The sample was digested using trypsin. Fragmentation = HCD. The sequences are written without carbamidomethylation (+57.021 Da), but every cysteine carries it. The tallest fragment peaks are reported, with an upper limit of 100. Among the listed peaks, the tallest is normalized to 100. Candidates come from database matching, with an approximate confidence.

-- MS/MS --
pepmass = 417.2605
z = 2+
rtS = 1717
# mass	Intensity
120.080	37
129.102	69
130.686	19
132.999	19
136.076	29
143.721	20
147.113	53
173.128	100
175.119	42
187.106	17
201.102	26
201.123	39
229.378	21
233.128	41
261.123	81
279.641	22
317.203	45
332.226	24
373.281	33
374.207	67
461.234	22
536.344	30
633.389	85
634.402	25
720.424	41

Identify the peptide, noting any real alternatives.
ISPYLIK
Posterior probability: 98%

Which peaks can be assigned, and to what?
173.128 a2, 633.389 y5, 261.123 internal-PY, 129.102 y1-18, 374.207 internal-PYL, 147.113 y1, 317.203 y5^2, 720.424 y6, 233.128 internal-PY-28, 201.123 b2, 373.281 y3, 536.344 y4, 136.076 imm. Y, 634.402 y5 isotope, 461.234 b4

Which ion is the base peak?
The signal at m/z 173.128 is annotated a2: the first 2 residues (IS), charge 1+, minus CO.

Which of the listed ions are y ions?
y1, y3, y4, y5 and y6.

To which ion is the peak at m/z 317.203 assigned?
m/z 317.203, ion y5^2, the last 5 residues (PYLIK), charge 2+.

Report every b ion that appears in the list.
b2 and b4.